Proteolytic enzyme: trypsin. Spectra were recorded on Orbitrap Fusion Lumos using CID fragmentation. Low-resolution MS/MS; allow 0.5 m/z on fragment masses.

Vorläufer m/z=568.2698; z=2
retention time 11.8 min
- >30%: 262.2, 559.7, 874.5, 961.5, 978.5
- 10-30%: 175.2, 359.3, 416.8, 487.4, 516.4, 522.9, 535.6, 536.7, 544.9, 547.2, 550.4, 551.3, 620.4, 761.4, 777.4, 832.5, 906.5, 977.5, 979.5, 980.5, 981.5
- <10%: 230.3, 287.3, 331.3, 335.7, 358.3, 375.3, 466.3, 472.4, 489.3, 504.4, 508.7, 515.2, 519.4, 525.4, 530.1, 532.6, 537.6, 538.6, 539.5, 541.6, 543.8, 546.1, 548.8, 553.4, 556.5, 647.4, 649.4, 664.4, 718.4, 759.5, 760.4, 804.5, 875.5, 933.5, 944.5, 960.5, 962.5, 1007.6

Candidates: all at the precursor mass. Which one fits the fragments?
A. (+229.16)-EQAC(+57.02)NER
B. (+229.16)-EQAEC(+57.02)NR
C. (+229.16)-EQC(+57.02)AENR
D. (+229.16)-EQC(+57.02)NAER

Select D ((+229.16)-EQC(+57.02)NAER). b and y ion matches: 8 for A, 6 for B, 9 for C and 11 for D.

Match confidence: near certain
Ions assigned:
175.2	y1
287.3	y2-NH3
331.3	a1
358.3	y3-NH3
359.3	b1
375.3	y3
487.4	b2
489.3	y4
559.7	precursor-H2O 2+
647.4	b3
649.4	y5
759.5	y6-H2O
760.4	y6-NH3
761.4	b4
777.4	y6
804.5	a5
832.5	b5
933.5	a6
944.5	b6-NH3
961.5	b6
962.5	b6 iso1